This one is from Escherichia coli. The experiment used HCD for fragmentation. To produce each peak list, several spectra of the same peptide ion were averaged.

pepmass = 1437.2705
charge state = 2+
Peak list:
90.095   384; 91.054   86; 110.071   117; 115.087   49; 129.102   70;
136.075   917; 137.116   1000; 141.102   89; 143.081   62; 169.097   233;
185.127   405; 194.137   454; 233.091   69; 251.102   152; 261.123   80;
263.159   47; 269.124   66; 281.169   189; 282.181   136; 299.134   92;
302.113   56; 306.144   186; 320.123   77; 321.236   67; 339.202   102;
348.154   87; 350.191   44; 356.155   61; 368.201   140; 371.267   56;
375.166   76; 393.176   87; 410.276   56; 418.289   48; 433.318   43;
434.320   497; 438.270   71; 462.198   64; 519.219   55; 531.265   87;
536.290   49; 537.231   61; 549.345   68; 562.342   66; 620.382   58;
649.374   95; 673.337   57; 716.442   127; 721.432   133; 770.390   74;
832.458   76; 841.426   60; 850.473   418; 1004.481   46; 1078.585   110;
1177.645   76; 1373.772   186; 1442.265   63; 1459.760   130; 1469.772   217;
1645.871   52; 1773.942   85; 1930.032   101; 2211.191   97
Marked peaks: immonium Y = 136.075; b(3) = 306.144; b(4) = 393.176; b(4)-H2O = 375.166; b(8) = 770.390; b(5)-H2O = 462.198; b(2) = 143.081; b(6) = 537.231; b(9) = 841.426; b(7) = 673.337; b(6)-H2O = 519.219; a(2) = 115.087
Candidate sequences:
- AAYSSGK[+8.0142]PAIGVGAGNTPVVIDETADIK[+8.0142]R | 0.90
PTMs: a heavy SILAC label on K7 and a heavy SILAC label on K28; Chemical formula: C112[13C]12H205N31[15N]4O42; Explained intensity: 19%; Bond coverage: 7 of 28; Protein match: Bifunctional aldehyde-alcohol dehydrogenase AdhE (adhE, P0A9Q7); Organism: Escherichia coli